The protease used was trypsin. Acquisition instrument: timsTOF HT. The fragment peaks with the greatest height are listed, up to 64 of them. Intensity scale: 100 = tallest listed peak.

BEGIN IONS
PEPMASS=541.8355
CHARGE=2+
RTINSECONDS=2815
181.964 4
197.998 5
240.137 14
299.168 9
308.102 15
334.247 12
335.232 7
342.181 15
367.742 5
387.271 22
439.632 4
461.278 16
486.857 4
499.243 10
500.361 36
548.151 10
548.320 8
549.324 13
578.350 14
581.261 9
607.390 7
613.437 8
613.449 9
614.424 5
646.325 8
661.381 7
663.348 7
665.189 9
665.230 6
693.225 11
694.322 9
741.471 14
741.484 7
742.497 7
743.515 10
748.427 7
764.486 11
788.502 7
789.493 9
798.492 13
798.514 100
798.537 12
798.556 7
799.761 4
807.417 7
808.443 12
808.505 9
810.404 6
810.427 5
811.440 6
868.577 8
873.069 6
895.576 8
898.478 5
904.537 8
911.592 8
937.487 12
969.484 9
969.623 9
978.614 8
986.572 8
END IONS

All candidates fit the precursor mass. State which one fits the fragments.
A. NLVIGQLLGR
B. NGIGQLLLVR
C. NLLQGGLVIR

B, namely NGIGQLLLVR. b and y ions matched to peaks: 0 for A, 7 for B and 2 for C.

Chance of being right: 99%
Fragment ions: y3 387.271; y4 500.361; y5 613.437; y6 741.484; y7 798.514; y8 911.592; b4 342.181; internal IGQ 299.168